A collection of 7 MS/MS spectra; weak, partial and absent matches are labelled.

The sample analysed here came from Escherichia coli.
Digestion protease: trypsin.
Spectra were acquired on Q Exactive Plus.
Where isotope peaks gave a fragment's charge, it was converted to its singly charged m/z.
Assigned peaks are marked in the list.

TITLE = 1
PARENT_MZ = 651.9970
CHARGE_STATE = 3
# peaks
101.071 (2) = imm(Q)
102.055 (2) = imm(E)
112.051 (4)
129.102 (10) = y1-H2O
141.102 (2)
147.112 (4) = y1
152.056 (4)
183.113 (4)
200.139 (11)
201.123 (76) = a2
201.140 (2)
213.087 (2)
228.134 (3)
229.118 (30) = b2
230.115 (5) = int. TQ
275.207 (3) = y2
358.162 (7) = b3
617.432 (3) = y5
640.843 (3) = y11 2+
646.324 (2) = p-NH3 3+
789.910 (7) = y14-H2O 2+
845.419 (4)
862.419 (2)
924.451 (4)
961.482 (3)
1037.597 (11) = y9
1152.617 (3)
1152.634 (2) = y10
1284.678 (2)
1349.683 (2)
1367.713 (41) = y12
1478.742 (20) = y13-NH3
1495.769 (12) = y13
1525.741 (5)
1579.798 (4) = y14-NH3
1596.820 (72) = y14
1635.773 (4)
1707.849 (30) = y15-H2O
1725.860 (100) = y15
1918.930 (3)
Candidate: DLETQSQDGTFDKLTKK 99%

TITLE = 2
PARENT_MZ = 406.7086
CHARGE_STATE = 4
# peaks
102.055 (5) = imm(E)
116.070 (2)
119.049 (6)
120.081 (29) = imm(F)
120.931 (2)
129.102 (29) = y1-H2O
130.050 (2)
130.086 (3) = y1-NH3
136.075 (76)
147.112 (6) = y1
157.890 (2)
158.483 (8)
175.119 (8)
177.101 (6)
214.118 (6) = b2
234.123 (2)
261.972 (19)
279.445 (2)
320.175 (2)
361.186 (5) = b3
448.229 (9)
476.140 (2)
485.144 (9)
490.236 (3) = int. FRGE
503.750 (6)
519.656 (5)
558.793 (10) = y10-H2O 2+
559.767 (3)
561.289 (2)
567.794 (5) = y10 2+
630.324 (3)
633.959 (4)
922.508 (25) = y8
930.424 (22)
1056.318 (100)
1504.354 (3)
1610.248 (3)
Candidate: VNFEPDSAFRGEKK 90%

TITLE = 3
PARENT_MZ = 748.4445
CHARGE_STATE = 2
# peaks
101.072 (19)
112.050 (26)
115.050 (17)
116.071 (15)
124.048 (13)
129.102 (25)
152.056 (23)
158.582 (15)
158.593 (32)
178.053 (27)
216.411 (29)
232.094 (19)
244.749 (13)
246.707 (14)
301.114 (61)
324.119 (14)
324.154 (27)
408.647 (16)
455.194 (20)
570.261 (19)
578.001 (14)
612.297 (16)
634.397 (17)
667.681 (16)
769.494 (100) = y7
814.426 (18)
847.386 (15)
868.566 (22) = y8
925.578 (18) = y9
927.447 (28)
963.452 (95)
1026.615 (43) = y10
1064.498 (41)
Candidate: LAADVTGVPTLLVAR 90%

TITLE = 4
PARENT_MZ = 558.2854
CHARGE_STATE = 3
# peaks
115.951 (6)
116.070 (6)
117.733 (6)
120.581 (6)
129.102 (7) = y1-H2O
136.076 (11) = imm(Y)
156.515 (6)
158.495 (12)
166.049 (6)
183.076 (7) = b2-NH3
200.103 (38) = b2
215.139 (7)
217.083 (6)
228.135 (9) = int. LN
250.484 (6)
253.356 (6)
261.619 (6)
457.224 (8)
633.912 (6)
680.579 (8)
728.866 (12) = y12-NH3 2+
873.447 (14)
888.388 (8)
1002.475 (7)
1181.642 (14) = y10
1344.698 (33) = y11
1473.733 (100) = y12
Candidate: AQEYTVEQLNHGRK 60%; or another sequence or form 40%

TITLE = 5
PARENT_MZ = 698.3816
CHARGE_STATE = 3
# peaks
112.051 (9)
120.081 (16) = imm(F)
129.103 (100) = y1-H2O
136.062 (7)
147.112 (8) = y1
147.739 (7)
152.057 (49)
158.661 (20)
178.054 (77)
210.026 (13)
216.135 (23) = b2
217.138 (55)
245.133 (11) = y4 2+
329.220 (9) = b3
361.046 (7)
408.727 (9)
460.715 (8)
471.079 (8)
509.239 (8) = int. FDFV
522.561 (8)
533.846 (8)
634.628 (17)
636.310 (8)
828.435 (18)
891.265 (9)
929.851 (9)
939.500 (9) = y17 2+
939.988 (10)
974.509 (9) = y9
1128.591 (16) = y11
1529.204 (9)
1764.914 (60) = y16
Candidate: SKIFDFVKPGVITGDDVQK 90%

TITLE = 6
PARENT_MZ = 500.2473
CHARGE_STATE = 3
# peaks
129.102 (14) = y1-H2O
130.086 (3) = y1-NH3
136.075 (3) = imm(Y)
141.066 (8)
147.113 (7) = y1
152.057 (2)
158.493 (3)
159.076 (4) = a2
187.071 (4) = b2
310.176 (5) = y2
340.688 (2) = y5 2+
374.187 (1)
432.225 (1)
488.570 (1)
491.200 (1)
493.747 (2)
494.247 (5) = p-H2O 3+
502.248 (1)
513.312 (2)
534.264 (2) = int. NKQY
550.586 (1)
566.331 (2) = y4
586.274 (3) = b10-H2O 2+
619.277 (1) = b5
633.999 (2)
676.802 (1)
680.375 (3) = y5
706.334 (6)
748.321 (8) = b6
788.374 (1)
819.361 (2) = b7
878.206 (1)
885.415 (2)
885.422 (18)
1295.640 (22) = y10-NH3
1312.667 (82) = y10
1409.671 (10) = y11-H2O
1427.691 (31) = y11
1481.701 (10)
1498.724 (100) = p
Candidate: ADFREEANKQYK 99%

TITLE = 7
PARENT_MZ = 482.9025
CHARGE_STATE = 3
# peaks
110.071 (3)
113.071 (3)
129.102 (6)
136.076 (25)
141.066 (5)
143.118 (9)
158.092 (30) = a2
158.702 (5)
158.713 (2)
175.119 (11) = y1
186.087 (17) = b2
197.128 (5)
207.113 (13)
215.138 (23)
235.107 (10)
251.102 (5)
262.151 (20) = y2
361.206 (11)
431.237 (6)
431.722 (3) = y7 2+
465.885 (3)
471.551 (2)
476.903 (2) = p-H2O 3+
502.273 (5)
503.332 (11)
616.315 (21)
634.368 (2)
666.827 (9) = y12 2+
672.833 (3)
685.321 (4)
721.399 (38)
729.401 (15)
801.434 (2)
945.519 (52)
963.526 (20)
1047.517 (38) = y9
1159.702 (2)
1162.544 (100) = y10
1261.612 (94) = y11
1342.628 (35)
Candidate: NAVDNASREVESR 99%